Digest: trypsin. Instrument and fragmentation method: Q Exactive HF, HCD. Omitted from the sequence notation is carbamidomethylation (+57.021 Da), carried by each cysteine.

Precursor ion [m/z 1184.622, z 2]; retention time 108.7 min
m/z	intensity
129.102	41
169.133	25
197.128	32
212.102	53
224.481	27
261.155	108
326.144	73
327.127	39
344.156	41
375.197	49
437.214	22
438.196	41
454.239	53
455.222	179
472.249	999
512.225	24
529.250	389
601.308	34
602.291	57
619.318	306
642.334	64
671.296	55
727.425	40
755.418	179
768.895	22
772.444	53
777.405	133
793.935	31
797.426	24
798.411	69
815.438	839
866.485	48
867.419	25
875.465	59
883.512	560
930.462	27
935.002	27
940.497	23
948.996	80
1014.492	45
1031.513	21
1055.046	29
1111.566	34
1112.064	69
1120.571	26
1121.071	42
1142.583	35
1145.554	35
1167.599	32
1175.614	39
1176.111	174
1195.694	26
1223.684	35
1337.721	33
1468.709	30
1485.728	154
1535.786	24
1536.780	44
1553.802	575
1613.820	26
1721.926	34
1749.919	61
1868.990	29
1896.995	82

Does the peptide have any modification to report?
No, none to report.

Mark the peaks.
129.10 is y1-H2O | 169.13 is int PV-CO | 197.13 is int PV | 212.10 is int PN | 261.16 is y2 | 326.14 is int PNN | 375.20 is y3 | 454.24 is y4-H2O | 455.22 is y4-NH3 | 472.25 is y4 | 512.23 is b4-NH3 | 529.25 is b4 | 602.29 is y5-NH3 | 619.32 is y5 | 642.33 is b5 | 727.43 is a6 | 755.42 is b6 | 768.90 is b14-NH3++ | 777.41 is b14++ | 798.41 is y7-NH3 | 815.44 is y7 | 866.49 is b7-NH3 | 875.47 is b16++ | 883.51 is b7 | 930.46 is y8 | 949.00 is b17++ | 1014.49 is y9-NH3 | 1031.51 is y9 | 1111.57 is b20++ | 1112.06 is b20++ 13C | 1145.55 is y10 | 1175.61 is precursor-H2O++ | 1176.11 is precursor-NH3++ | 1195.69 is a11 | 1223.68 is b11 | 1337.72 is b12 | 1468.71 is y14-NH3 | 1485.73 is y14 | 1535.79 is b14-H2O | 1536.78 is b14-NH3 | 1553.80 is b14 | 1613.82 is y15 | 1721.93 is a16 | 1749.92 is b16 | 1868.99 is a17 | 1897.00 is b17

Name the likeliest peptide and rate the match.
RWADIIKPGSVNTDPVFPNNK, 99%

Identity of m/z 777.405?
Assignment for m/z 777.405: b14++, i.e. the first 14 residues (RWADIIKPGSVNTD), charge 2+.